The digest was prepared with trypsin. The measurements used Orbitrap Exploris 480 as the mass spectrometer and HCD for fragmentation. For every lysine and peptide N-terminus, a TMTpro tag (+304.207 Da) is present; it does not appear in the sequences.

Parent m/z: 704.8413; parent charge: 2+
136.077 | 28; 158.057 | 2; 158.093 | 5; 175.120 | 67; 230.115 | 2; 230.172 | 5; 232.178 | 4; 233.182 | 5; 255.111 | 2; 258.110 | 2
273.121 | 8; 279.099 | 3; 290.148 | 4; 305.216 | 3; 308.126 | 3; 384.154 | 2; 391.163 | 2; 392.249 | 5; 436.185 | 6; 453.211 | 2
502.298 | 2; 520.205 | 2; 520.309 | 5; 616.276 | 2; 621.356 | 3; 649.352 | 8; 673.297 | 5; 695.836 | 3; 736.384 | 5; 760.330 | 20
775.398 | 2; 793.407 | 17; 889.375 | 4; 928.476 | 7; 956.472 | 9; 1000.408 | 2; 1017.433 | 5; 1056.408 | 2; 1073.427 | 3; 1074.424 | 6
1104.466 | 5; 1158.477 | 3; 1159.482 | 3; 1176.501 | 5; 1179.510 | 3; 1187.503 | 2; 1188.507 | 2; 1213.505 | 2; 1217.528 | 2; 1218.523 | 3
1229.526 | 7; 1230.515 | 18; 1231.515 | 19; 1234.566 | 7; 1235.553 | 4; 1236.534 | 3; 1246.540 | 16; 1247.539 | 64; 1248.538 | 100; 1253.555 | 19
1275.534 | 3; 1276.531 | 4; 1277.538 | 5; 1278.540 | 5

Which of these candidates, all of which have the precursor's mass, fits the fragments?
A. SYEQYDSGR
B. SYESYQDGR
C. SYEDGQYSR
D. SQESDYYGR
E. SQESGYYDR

E, namely SQESGYYDR. Matched b and y ions stand at 4 for A, 4 for B, 4 for C, 10 for D and 15 for E.

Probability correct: 0.99
Peak annotations: 136.077 = imm(Y), 158.093 = y1-17, 175.120 = y1, 273.121 = y2-17, 290.148 = y2, 305.216 = tag ion, 308.126 = internal SGY, 392.249 = b1, 436.185 = y3-17, 453.211 = y3, 502.298 = b2-18, 520.309 = b2, 616.276 = y4, 621.356 = a3, 649.352 = b3, 673.297 = y5, 695.836 = precursor-18^2, 736.384 = b4, 760.330 = y6, 775.398 = b5-18, 793.407 = b5, 889.375 = y7, 928.476 = a6, 956.472 = b6, 1000.408 = y8-17, 1017.433 = y8, 1217.528 = b8-17, 1234.566 = b8